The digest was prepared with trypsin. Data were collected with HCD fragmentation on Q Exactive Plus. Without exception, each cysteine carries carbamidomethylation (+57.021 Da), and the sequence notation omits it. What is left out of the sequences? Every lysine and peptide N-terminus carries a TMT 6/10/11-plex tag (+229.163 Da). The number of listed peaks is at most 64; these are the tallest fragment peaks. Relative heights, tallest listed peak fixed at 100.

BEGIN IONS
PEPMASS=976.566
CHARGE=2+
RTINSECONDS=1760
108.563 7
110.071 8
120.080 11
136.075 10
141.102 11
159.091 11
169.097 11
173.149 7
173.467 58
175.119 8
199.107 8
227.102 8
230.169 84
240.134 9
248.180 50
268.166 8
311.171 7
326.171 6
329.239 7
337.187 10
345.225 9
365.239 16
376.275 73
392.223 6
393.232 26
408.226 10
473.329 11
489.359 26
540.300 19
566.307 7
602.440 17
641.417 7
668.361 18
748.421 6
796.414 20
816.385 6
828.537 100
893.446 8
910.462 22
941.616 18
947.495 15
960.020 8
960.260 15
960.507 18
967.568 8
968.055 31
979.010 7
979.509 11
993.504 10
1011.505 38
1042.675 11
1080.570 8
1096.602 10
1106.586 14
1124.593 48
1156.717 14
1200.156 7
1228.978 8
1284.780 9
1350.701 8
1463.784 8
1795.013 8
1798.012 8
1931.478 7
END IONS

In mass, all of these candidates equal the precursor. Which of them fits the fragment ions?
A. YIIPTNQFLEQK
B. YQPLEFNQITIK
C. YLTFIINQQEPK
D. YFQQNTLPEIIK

Pick D, YFQQNTLPEIIK. The matched b and y ions number 2 for A, 4 for B, 3 for C and 17 for D.

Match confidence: secure, 99%
Fragment matches: 120.08 (immonium F); 136.08 (immonium Y); 199.11 (int PE-CO); 227.10 (int PE); 230.17 (cleaved tag); 365.24 (a(1)); 376.28 (y(1)); 393.23 (b(1)); 489.36 (y(2)); 540.30 (b(2)); 602.44 (y(3)); 668.36 (b(3)); 796.41 (b(4)); 828.54 (y(5)); 893.45 (b(5)-NH3); 910.46 (b(5)); 941.62 (y(6)); 967.57 (prec-H2O++); 968.06 (prec-NH3++); 993.50 (b(6)-H2O); 1011.51 (b(6)); 1042.68 (y(7)); 1096.60 (a(7)); 1106.59 (b(7)-H2O); 1124.59 (b(7)); 1156.72 (y(8)); 1284.78 (y(9)); 1350.70 (b(9)); 1463.78 (b(10))